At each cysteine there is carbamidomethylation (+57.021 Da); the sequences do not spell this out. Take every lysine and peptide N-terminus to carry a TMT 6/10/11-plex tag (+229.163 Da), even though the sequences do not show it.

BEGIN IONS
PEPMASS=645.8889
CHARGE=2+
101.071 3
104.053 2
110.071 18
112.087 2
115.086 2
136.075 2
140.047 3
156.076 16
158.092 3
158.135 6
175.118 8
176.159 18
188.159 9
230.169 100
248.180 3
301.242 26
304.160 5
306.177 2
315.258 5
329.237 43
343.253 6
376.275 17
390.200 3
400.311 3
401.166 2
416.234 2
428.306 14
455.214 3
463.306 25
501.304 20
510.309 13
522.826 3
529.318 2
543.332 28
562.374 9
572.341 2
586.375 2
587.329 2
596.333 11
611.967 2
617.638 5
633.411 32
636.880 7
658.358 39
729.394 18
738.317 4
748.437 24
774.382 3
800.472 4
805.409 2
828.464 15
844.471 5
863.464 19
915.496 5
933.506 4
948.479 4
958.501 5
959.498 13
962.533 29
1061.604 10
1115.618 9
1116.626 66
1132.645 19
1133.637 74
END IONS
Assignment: VVDDAVSK
Probability correct: 99%
Modifications: only the fixed ones
Elemental formula: C51[13C]8H101N11[15N]2O18
Error: +2.8 ppm
Cleavages seen: 7 of 7
Protein: Acetyl-coenzyme A synthetase (NEMVEDRAFT_v1g187737, A7SAZ3)
Location: 144-151
Organism: Nematostella vectensis
Observed mass: 1289.763 Da
Order not fixed by the main ion series: none
Fragment annotation: {"230.17": "cleaved tag", "301.24": "a1", "329.24": "b1", "376.28": "y1", "400.31": "a2", "401.17": "internal VDDA", "428.31": "b2", "463.31": "y2", "543.33": "b3", "562.37": "y3", "633.41": "y4", "636.88": "prec-H2O 2+", "658.36": "b4", "729.39": "b5", "748.44": "y5", "800.47": "a6", "828.46": "b6", "863.46": "y6", "915.50": "b7", "962.53": "y7"}

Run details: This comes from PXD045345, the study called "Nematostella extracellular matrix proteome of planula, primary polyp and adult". Organism(s): Nematostella vectensis. Recorded for this sample: material: decellularized mesoglea (extracellular matrix). The peptides result from digestion with trypsin. Instrument used: Q Exactive.